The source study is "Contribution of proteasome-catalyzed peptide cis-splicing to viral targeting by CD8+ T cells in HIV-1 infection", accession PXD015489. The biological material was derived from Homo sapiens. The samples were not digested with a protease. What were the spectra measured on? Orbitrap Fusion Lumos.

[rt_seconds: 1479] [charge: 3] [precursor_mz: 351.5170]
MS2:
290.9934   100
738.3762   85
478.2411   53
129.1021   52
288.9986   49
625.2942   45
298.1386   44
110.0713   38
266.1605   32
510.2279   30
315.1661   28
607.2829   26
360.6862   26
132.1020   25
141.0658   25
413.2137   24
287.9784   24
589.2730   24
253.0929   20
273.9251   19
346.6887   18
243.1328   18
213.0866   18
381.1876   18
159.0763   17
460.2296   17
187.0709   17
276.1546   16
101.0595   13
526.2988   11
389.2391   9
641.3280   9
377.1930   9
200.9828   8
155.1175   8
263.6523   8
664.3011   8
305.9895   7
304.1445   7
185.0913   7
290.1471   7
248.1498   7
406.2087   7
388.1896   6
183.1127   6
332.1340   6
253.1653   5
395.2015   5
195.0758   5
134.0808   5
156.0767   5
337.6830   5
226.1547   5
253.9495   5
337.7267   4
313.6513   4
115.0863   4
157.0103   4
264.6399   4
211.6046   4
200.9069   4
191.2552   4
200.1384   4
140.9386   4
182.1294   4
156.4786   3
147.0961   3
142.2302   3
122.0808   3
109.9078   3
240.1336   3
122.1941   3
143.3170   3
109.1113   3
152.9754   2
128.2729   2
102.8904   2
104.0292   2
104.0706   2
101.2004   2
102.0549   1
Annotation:
y1 +L: 132.1020
y3 +KE: 389.2391
y4 +H: 526.2988
y4 2+: 263.6523
y5 +D: 641.3280
y6 +P: 738.3762
b2 +KA: 200.1384
b3 +D: 315.1661
b6 +PDH: 664.3011
y2-H2O: 243.1328
y6-H2O 2+: 360.6862
b2-H2O: 182.1294
b2-NH3: 183.1127
b3-NH3: 298.1386
b7-NH3 2+: 388.1896
int HKE-H2O: 377.1930
int DHK: 381.1876
int HKE: 395.2015
int PDHK: 478.2411
int DHKE: 510.2279
int PDHKE: 607.2829
E immonium: 102.0549
H immonium: 110.0713
Best candidate: KADPDHKEL
Match confidence: 99%
Could also be: -
Modifications: none
Calculated mass: 1051.5298 Da
Error: -0.6 ppm
Matched intensity: 40%
Cleavages seen: 6 of 8
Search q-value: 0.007
Source protein: Homeobox protein HMX3 (HMX3, A6NHT5)
Taxon: Homo sapiens